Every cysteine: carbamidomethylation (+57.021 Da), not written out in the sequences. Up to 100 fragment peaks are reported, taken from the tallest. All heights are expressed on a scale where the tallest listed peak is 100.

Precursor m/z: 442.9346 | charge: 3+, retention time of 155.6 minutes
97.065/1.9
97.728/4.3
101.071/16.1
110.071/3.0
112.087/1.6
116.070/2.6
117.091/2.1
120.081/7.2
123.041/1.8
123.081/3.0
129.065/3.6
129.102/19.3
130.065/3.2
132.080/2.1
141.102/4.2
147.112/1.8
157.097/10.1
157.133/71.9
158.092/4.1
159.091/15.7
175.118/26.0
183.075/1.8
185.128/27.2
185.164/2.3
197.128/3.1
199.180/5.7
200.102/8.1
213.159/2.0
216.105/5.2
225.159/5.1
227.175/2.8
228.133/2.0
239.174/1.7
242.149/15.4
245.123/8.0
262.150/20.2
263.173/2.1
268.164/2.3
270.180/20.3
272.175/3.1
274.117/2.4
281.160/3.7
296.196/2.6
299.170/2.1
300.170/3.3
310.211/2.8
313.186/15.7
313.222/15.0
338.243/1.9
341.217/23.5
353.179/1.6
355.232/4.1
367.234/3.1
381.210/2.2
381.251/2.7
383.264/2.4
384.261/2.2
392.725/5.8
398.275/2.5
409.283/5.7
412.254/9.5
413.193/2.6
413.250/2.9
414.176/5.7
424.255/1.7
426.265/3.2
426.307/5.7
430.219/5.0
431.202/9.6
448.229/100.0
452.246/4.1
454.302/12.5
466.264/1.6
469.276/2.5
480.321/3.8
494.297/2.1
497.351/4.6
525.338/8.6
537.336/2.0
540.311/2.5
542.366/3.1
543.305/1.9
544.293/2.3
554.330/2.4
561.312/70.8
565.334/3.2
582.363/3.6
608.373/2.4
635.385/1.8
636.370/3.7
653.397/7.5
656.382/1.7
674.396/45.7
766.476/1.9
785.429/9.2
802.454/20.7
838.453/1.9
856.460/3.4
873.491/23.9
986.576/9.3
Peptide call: ALGVLAQLIWSR (prob. 99%)
Mods: none; Formula: C62H103N17O15; Explained intensity: 83%; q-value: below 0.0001; From protein: Citrate synthase, mitochondrial (Cs, Q9CZU6); Position in protein: 429-440; Species: Mus musculus; Measured neutral mass: 1325.782 Da; Residues the ladder does not order: A1-L2
Fragment assignments: 101.07 [imm Q] | 112.09 [imm R-NH3] | 129.10 [internal GV-CO] | 157.10 [internal GV] | 157.13 [a2] | 158.09 [y1-NH3] | 159.09 [imm W] | 175.12 [y1] | 185.13 [b2] | 185.16 [internal VL-CO] | 199.18 [internal LI-CO] | 200.10 [internal AQ] | 213.16 [internal VL] | 216.11 [y3-NH3++] | 227.18 [internal LI] | 242.15 [b3] | 245.12 [y2-NH3] | 262.15 [y2] | 270.18 [internal LGV] | 272.18 [internal IW-CO] | 274.12 [internal WS] | 281.16 [y4++] | 300.17 [internal IW] | 313.19 [internal LAQ] | 313.22 [a4] | 341.22 [b4] | 355.23 [internal QLI] | 383.26 [internal LGVL] | 392.73 [y6-H2O++] | 412.25 [internal VLAQ] | 426.31 [a5] | 430.22 [y3-H2O] | 431.20 [y3-NH3] | 448.23 [y3] | 454.30 [b5] | 525.34 [b6] | 543.31 [y4-H2O] | 561.31 [y4] | 635.39 [b7-H2O] | 636.37 [b7-NH3] | 653.40 [b7] | 656.38 [y5-H2O] | 674.40 [y5] | 766.48 [b8] | 785.43 [y6-NH3] | 802.45 [y6] | 856.46 [y7-NH3] | 873.49 [y7] | 986.58 [y8]

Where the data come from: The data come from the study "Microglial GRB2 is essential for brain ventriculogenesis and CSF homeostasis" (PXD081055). This one is from Mus musculus. Experimental condition: material: whole brain; genotype: microglia-specific Grb2 knockout (Cx3cr1-Cre Grb2 fl/fl); health: hydrocephalus. The peptides come from proteins digested with trypsin. Spectra from Q Exactive Plus, fragmentation method HCD.